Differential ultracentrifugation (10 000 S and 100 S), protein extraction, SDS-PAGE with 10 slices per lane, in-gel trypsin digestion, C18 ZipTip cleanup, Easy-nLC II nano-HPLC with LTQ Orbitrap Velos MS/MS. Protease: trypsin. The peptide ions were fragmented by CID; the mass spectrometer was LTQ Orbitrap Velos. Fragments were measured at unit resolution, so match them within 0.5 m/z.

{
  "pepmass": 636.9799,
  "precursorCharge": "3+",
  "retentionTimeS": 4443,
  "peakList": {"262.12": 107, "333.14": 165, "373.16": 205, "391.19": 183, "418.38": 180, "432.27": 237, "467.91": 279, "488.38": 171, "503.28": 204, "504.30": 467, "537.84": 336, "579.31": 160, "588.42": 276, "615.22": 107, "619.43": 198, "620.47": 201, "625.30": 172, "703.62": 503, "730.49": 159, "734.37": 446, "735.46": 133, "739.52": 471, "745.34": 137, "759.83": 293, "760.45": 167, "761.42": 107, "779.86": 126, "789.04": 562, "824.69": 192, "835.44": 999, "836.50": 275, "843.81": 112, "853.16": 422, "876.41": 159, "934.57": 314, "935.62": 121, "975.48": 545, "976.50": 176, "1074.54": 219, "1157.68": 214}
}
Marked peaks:
m/z 262.12: y2 +DK
m/z 391.19: y3 +E
m/z 504.30: y4 +L
m/z 734.37: y6 +VM
m/z 835.44: y7 +T
m/z 418.38: y7++
m/z 934.57: y8 +V
m/z 467.91: y8++
m/z 739.52: y13++
m/z 789.04: y14++ +V
m/z 853.16: y15++ +Q
m/z 333.14: b3 +GFQ
m/z 432.27: b4 +V
m/z 503.28: b5 +A
m/z 876.41: b8 +EED
m/z 975.48: b9 +V
m/z 488.38: b9++
m/z 1074.54: b10 +V
m/z 537.84: b10++
m/z 588.42: b11++ +T
m/z 759.83: b14++ +VML
m/z 824.69: b15++ +E
m/z 373.16: y3-H2O
m/z 730.49: y13-H2O++
m/z 615.22: b6-NH3
m/z 579.31: b11-H2O++
m/z 703.62: b13++ or y12++
m/z 735.46: y6 13C
m/z 836.50: y7 13C
m/z 935.62: y8 13C
m/z 976.50: b9 13C
Interpretation: GFQVAEEDVVTVMLEDK (prob. 0.99)
Calculated monoisotopic mass: 1907.9186 Da
Matched intensity: 86%
Bonds covered: 11 of 16